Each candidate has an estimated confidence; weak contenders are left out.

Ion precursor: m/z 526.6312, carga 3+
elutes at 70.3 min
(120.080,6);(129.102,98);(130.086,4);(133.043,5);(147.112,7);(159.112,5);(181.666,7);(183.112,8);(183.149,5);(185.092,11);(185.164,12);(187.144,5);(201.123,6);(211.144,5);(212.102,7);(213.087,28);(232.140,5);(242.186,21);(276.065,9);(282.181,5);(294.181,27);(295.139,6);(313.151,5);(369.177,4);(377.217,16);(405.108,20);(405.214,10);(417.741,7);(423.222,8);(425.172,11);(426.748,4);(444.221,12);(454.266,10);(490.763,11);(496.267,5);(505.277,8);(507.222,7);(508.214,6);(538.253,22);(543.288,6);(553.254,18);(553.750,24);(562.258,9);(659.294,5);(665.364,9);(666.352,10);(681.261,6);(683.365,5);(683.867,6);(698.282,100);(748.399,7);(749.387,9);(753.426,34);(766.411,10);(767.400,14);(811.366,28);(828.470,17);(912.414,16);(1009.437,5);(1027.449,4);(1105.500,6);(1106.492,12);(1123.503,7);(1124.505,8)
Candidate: LVTADHIGGALAANVR (confidence 60%)
Precursor neutral mass: 1576.872 Da
Fragment ions: 185.164 (a2) | 683.365 (y14^2) | 683.867 (y14^2 iso1) | 828.470 (y9)

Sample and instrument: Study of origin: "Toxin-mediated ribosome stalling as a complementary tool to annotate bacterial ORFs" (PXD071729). The material is from Mycobacterium tuberculosis H37Rv. Digestion: trypsin. Spectra from Orbitrap Eclipse.